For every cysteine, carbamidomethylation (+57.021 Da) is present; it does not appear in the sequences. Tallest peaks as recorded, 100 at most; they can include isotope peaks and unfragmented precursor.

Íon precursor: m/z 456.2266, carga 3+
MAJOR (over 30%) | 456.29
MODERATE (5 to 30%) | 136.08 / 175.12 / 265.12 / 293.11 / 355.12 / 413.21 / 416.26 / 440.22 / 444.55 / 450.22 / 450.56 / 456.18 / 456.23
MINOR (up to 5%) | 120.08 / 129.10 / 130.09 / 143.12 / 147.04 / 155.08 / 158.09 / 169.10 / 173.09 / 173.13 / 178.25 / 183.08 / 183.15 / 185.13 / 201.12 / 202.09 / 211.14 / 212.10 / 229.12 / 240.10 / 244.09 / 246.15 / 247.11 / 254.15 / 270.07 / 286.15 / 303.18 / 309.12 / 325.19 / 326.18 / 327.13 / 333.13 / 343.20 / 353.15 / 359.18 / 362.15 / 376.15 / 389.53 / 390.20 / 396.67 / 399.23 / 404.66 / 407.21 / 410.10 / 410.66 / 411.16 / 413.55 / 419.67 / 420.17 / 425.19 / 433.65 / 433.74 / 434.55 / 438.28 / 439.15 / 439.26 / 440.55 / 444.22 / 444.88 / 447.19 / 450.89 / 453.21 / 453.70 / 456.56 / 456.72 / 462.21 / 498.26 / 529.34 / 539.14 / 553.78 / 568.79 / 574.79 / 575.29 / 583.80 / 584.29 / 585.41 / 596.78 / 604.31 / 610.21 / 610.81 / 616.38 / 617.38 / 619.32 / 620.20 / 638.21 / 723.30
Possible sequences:
#1 EAGNEVISIIGAR, carrying a calcium ion in place of two protons (+37.947 Da) at an undetermined site - 90%
Neutral mass: 1365.658 Da
What each peak is:
mz,ion
158.09,y1-NH3+
173.09,a2+
175.12,y1+
183.08,b2-H2O+
240.10,b3-H2O+
286.15,y3-NH3+
303.18,y3+
355.12,b4-NH3+
389.53,y11+++
399.23,y4-NH3+
410.10,int AGNE[Cation:Ca]
413.21,y12+++
413.55,y12+++ isotope
416.26,y4+
450.22,precursor-H2O+++
450.56,precursor-H2O+++ isotope
450.89,precursor-H2O+++ 2nd isotope
498.26,y9++
529.34,y5+
539.14,b5+
574.79,y11-H2O++
575.29,y11-H2O++ isotope
583.80,y11++
584.29,y11++ isotope
610.21,a6+
616.38,y6+
617.38,y6+ isotope
619.32,y12++
620.20,b6-H2O+
638.21,b6+

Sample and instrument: The sample is from Moorella thermoacetica ATCC 39073. The sample: strain: ATCC 39073. Enzyme used for proteolysis: trypsin. The instrument in this experiment was Orbitrap Fusion Lumos; ions were fragmented by HCD.